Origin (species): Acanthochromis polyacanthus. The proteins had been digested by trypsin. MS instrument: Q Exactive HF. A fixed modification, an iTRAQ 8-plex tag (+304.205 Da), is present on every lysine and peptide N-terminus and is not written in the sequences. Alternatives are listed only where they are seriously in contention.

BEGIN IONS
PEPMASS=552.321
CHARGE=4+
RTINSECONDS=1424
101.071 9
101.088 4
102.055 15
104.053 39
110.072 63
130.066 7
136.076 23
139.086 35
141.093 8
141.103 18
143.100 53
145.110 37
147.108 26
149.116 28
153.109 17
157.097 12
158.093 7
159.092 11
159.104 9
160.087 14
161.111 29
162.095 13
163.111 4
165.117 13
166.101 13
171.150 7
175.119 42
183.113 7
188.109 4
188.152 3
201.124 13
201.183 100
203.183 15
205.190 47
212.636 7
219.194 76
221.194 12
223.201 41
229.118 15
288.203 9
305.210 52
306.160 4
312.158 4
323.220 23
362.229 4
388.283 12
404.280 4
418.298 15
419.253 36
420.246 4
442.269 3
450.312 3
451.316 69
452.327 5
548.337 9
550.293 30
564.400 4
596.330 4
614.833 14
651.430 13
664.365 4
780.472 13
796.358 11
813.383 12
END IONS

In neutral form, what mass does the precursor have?
2205.255 Da; that is (m/z − 1.00728) times 4.

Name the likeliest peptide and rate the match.
NMMDKVVEVTK
P(correct): 0.99

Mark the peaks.
102.06 (immonium E); 104.05 (immonium M); 305.21 (cleaved tag); 419.25 (b1); 451.32 (y1); 550.29 (b2); 614.83 (b5(2+)); 651.43 (y3); 664.37 (b6(2+)); 780.47 (y4); 796.36 (b4)

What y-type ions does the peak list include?
y1, y3 and y4.

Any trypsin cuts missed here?
Missed sites: 1, after K5.

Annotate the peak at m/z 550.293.
m/z: 550.293 | Ion: b2 | Description: the first 2 residues (NM), charge 1+